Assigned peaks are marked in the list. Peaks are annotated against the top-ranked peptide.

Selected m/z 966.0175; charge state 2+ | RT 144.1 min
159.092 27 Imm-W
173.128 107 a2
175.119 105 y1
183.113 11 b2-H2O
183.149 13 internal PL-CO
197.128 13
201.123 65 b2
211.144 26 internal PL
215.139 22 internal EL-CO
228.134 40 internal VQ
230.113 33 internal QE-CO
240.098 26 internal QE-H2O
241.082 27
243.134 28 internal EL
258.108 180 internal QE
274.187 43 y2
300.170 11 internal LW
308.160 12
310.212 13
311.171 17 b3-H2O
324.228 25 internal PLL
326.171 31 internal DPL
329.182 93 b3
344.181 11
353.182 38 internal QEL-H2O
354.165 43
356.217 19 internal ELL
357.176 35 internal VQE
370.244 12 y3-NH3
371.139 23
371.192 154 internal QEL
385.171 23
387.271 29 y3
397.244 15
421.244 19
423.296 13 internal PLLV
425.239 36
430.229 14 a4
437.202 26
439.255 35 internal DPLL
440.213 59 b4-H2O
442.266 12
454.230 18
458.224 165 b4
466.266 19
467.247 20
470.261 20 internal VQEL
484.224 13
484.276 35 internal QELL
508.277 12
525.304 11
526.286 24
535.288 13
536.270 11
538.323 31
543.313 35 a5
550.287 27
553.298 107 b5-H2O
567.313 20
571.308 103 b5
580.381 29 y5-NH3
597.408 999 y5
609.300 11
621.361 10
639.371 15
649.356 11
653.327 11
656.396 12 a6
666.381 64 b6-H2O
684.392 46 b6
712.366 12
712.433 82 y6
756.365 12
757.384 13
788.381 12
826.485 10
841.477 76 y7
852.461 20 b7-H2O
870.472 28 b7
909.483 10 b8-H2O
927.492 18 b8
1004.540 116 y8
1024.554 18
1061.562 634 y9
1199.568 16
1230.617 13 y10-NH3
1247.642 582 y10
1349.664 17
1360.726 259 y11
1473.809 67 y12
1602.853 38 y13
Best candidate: TVQELLWGYEDPLLVR
Conf.: very high, 99%
Mods: none
Formula: C90H139N21O26
Mass error: +0.2 ppm
Intensity explained: 88%
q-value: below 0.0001
Source protein: Lysosome membrane protein 2 (LOC127370461, A0A8C4F2D3)
Position in protein: 175-190
Protein's organism: Dicentrarchus labrax
Measured neutral mass: 1930.020 Da
Stretches of unproven order: T1-V2, P12-L13

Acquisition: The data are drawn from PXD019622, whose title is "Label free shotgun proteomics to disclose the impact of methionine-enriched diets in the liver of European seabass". Sample origin: Dicentrarchus labrax. Sample conditions: material: liver; time: 85 days of feeding. enzyme=trypsin. Measurements were performed with Q Exactive as the instrument.